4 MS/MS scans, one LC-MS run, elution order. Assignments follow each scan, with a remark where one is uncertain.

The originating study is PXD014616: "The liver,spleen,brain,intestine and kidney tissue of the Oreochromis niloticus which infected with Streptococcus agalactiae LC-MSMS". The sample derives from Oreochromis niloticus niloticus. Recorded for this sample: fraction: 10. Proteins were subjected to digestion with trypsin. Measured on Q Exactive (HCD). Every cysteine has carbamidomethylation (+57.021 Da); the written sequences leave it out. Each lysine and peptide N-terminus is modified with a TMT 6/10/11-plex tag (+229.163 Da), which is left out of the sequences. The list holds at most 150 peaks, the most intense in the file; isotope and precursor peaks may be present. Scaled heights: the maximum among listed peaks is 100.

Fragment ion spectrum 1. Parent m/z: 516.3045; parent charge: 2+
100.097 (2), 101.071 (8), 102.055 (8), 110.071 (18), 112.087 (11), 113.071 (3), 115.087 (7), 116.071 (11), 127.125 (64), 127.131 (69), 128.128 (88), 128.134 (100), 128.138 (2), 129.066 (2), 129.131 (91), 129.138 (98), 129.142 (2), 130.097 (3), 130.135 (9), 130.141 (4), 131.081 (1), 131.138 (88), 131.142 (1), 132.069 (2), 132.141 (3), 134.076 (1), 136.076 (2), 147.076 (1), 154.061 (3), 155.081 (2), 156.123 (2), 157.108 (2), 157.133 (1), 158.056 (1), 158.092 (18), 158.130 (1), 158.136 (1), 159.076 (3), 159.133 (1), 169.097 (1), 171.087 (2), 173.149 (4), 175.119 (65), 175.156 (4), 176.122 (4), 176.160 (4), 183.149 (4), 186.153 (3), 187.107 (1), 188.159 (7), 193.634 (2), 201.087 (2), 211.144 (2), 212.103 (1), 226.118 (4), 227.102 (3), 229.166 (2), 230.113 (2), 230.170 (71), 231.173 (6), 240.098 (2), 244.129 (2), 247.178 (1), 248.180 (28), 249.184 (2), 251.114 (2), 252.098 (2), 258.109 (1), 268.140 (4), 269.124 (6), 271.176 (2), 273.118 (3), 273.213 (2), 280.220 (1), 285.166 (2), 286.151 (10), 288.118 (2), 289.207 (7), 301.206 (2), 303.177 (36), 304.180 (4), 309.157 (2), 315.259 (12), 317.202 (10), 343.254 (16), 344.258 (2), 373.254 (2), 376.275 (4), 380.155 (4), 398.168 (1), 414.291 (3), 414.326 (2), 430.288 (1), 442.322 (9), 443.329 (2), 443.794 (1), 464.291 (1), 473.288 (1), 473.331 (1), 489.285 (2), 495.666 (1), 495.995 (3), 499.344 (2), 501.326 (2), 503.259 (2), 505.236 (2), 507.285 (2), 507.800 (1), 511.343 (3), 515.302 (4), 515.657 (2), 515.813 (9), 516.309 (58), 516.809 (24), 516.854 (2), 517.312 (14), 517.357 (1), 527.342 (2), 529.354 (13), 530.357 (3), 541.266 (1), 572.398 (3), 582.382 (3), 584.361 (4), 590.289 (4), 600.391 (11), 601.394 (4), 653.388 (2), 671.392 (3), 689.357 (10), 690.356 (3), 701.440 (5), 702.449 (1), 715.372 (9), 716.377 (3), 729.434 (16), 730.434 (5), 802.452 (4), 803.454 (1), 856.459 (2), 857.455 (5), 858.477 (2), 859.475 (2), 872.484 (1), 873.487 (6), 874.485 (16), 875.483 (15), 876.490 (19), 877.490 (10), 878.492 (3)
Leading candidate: IVSAEQR (confidence 0.80); else LVSAEQR (confidence 0.05)
Observed mass: 1030.594 Da
Annotation under the best match:
y1: 175.119
y2: 303.177
y4: 503.259
y5: 590.289
y6: 689.357
b1: 343.254
b2: 442.322
b3: 529.354
b4: 600.391
b5: 729.434
y1-H2O: 157.108
y1-NH3: 158.092
y2-H2O: 285.166
y2-NH3: 286.151
b3-H2O: 511.343
b4-H2O: 582.382
a1: 315.259
a2: 414.326
a4: 572.398
a5: 701.440
prec^2: 516.309
int(SAE): 288.118
immonium Q: 101.071
immonium E: 102.055
immonium R-NH3: 112.087
tag ion: 230.170
reporter: 127.125
reporter: 127.131
reporter: 128.128
reporter: 128.134
reporter: 128.138
reporter: 129.131
reporter: 129.138
reporter: 129.142
reporter: 130.135
reporter: 130.141
reporter: 131.138
reporter: 131.142
reporter+i: 132.141
y1+i: 176.122
tag ion+i: 231.173
y2+i: 304.180
b1+i: 344.258
b2+i: 443.329
prec^2+i: 516.809
prec^2+2i: 517.312
b3+i: 530.357
b4+i: 601.394
y6+i: 690.356
a5+i: 702.449
b5+i: 730.434

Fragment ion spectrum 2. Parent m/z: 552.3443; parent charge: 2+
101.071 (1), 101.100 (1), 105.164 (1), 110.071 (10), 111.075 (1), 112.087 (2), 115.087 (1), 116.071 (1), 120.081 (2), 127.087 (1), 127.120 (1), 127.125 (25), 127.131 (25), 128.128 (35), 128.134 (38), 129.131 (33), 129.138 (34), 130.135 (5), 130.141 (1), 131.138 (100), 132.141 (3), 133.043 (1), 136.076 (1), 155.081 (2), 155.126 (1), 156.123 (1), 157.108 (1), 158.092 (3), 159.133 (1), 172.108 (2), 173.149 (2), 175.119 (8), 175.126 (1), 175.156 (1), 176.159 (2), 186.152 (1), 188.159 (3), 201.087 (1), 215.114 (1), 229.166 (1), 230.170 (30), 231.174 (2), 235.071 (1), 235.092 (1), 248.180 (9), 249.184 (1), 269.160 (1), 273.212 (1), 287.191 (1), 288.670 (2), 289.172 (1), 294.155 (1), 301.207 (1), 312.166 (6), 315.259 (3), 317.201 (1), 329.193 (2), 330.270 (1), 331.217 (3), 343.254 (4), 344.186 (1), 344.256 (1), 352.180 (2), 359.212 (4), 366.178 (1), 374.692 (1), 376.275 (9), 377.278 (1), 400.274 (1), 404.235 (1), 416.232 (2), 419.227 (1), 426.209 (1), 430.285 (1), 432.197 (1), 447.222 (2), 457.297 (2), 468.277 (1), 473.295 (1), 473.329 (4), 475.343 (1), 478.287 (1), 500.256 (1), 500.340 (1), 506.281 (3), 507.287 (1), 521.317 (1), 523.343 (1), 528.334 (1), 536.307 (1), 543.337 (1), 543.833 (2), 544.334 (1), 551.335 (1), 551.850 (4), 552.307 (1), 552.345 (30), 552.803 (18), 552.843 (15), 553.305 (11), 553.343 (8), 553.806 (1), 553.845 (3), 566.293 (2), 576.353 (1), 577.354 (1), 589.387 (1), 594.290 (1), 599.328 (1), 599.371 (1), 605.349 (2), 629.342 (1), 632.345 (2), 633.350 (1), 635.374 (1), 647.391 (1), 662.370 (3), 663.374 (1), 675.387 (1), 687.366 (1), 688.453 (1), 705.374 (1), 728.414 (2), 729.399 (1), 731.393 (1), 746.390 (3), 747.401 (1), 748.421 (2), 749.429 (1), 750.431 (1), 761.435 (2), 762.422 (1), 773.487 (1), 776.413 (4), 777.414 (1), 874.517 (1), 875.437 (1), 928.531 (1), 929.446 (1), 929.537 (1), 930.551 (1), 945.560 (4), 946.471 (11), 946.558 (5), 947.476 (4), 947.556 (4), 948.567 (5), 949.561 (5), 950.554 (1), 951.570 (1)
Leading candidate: GEVGGVK (confidence 0.25)
Observed mass: 1102.674 Da
Annotation:
y1: 376.275
y2: 475.343
y4: 589.387
y5: 688.453
b1: 287.191
b2: 416.232
b5: 629.342
b6: 728.414
prec-H2O^2: 543.337
prec-NH3^2: 543.833
prec^2: 552.345
tag ion: 230.170
reporter: 127.120
reporter: 127.125
reporter: 127.131
reporter: 128.128
reporter: 128.134
reporter: 129.131
reporter: 129.138
reporter: 130.135
reporter: 130.141
reporter: 131.138
reporter+i: 132.141
tag ion+i: 231.174
y1+i: 377.278
prec-NH3^2+i: 544.334
prec^2+i: 552.843
prec^2+2i: 553.343
prec^2+3i: 553.845

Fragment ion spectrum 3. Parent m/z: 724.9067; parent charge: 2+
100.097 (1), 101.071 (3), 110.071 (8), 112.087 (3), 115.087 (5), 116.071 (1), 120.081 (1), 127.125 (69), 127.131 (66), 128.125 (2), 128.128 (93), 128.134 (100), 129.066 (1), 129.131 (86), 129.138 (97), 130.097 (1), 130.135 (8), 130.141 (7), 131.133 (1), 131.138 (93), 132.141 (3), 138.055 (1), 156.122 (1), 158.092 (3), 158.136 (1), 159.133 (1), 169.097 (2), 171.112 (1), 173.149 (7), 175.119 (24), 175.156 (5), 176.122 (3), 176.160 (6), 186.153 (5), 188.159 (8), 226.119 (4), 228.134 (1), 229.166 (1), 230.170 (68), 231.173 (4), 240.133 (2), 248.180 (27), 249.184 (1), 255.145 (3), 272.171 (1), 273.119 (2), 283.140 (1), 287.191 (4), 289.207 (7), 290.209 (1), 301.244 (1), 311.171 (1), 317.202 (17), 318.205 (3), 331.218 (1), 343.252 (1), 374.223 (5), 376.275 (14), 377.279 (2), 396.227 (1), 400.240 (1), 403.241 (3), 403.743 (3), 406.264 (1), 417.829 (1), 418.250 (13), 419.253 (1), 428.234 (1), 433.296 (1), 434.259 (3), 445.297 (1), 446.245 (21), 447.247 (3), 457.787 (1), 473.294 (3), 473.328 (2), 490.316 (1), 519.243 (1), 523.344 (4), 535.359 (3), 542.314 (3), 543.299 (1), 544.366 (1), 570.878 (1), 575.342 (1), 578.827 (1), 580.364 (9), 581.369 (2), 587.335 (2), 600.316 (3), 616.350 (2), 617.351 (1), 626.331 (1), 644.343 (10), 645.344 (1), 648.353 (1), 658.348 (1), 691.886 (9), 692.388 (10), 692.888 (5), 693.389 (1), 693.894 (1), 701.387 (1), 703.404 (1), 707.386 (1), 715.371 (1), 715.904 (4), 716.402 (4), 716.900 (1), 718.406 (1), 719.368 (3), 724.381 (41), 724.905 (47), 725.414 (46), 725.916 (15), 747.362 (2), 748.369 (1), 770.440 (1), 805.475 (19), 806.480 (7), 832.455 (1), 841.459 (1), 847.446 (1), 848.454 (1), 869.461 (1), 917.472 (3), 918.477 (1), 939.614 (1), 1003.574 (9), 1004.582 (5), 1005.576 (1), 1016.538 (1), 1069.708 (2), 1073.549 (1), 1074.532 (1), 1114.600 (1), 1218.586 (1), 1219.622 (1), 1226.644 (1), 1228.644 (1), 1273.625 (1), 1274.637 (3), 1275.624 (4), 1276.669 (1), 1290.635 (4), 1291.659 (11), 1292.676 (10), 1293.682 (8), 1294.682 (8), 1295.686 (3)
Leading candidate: SEPTPQGFK (confidence 0.85)
Modifications: only the fixed ones
Bonds covered: 7 of 8
Protein match: Phosphatidylinositol 3,4,5-trisphosphate 3-phosphatase and dual-specificity protein phosphatase PTEN (PTEN, I3IV47)
Location: 220-228
Protein's organism: Oreochromis niloticus
Observed mass: 1447.799 Da
Stretches of unproven order: P5-Q6
Annotation:
y1: 376.275
y2: 523.344
y3: 580.364
y5: 805.475
y5^2: 403.241
y7: 1003.574
b1: 317.202
b2: 446.245
b3: 543.299
b4: 644.343
b6: 869.461
b8: 1073.549
y8-H2O: 1114.600
b2-H2O: 428.234
b4-H2O: 626.331
a1: 289.207
a2: 418.250
a4: 616.350
a6: 841.459
prec-H2O^2: 715.904
prec-NH3^2: 716.402
prec^2: 724.905
int(PQG): 283.140
immonium Q: 101.071
immonium F: 120.081
tag ion: 230.170
reporter: 127.125
reporter: 127.131
reporter: 128.125
reporter: 128.128
reporter: 128.134
reporter: 129.131
reporter: 129.138
reporter: 130.135
reporter: 130.141
reporter: 131.133
reporter: 131.138
reporter+i: 132.141
tag ion+i: 231.173
a1+i: 290.209
b1+i: 318.205
y1+i: 377.279
y5^2+i: 403.743
a2+i: 419.253
b2+i: 447.247
y3+i: 581.369
a4+i: 617.351
b4+i: 645.344
prec-NH3^2+i: 716.900
y5+i: 806.480
y7+i: 1004.582
y7+2i: 1005.576

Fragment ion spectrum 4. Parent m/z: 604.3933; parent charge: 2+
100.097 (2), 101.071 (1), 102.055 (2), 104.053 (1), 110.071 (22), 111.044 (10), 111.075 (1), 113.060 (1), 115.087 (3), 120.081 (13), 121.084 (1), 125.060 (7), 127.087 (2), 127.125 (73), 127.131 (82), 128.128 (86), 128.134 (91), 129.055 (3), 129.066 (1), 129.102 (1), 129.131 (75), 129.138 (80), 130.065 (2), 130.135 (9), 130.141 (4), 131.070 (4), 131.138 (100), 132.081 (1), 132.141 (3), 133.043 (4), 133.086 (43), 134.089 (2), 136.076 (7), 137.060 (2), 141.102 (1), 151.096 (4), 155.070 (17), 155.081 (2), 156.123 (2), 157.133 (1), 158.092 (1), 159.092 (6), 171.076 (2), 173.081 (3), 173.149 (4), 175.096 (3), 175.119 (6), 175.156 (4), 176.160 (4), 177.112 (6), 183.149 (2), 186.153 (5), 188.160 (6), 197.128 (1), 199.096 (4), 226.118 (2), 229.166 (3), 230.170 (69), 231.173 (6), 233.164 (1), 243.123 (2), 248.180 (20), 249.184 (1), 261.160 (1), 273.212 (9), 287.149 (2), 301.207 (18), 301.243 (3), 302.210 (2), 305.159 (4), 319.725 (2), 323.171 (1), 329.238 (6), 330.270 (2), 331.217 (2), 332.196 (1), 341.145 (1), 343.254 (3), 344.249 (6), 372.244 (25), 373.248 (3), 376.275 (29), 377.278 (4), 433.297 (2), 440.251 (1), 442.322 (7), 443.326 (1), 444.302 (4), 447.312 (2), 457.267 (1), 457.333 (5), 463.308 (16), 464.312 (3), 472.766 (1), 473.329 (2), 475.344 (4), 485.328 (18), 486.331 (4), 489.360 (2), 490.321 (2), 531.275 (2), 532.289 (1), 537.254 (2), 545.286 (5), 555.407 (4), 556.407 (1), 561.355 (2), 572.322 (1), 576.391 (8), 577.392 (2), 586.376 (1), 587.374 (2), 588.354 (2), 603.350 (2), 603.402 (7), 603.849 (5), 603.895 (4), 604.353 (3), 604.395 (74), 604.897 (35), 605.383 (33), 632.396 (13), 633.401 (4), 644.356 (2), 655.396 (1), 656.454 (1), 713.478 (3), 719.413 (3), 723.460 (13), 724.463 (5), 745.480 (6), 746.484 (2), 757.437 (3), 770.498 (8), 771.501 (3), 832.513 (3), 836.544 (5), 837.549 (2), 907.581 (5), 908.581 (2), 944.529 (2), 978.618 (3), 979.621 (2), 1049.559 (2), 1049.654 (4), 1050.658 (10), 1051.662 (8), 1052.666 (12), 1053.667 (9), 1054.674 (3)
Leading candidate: AAIFISK (confidence 0.80)
Observed mass: 1206.772 Da
Annotation:
y1: 376.275
y2: 463.308
y3: 576.391
y4: 723.460
y5: 836.544
y6: 907.581
b1: 301.207
b2: 372.244
b3: 485.328
b4: 632.396
b5: 745.480
b6: 832.513
a1: 273.212
a2: 344.249
a3: 457.333
prec^2: 604.395
int(AIF): 332.196
immonium F: 120.081
tag ion: 230.170
reporter: 127.125
reporter: 127.131
reporter: 128.128
reporter: 128.134
reporter: 129.131
reporter: 129.138
reporter: 130.135
reporter: 130.141
reporter: 131.138
immonium F+i: 121.084
reporter+i: 132.141
tag ion+i: 231.173
b1+i: 302.210
b2+i: 373.248
y1+i: 377.278
y2+i: 464.312
b3+i: 486.331
y3+i: 577.392
prec^2+i: 604.897
b4+i: 633.401
y4+i: 724.463
b5+i: 746.484
y5+i: 837.549
y6+i: 908.581